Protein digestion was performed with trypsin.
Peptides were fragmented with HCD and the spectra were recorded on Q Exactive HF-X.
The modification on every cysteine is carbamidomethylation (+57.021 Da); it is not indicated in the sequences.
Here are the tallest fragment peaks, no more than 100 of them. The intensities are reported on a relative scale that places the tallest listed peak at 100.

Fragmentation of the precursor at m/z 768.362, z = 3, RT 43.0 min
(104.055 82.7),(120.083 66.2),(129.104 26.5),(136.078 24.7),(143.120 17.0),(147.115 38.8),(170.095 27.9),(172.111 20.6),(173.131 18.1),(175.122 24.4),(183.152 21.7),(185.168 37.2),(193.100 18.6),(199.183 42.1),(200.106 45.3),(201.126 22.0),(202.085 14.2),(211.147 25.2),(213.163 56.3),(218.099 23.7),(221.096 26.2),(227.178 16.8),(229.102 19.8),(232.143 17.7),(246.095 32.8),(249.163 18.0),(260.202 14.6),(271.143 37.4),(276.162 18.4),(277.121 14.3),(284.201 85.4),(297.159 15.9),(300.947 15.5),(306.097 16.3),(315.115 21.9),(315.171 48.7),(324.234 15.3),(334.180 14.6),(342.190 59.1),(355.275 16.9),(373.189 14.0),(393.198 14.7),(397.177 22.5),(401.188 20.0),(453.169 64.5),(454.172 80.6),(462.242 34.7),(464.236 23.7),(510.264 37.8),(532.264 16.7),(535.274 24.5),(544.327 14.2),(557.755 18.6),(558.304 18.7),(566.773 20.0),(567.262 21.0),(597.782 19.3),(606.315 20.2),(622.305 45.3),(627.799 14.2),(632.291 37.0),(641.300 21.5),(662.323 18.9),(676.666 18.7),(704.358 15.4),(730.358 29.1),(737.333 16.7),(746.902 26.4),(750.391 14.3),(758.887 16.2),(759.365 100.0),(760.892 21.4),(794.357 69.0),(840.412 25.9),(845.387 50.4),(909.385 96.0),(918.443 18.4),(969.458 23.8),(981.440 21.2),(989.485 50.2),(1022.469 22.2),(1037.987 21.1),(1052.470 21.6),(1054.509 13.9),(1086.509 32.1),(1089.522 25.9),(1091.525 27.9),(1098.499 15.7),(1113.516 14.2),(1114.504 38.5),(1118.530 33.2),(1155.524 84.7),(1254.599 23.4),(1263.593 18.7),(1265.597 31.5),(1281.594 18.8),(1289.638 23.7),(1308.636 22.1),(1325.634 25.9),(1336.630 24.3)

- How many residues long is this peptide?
  The peptide has 22 residues.

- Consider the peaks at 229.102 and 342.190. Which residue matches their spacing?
  The distance between the peaks is 113.088, which fits the residue mass of leucine or isoleucine (L/I), 113.084.

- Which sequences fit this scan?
  MPLIEMHGNNGSIDGDSAAAM[Oxidation]R
Confidence: probable

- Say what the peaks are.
  104.06 = immonium M, 175.12 = y1, 229.10 = b2, 324.23 = internal PLI, 342.19 = b3, 393.20 = y3, 464.24 = y4, 535.27 = y5, 558.30 = y6-CH4SO, 597.78 = b11 2+, 622.31 = y6, 632.29 = b12-H2O 2+, 641.30 = b12 2+, 730.36 = y8-CH4SO, 737.33 = y7, 794.36 = y8, 845.39 = y9-CH4SO, 909.39 = y9, 981.44 = y19 2+, 1022.47 = y10, 1037.99 = y20 2+, 1054.51 = y21-CH4SO 2+, 1086.51 = y21 2+, 1263.59 = b12-H2O, 1281.59 = b12

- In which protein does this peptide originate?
  DNA topoisomerase 4 subunit A (parC, A0A1D2L5Y2, Brochothrix thermosphacta), residues 99 to 120.

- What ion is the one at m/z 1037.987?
  The signal at m/z 1037.987 corresponds to y20 2+, namely the last 20 residues (LIEMHGNNGSIDGDSAAAMR), charge 2+.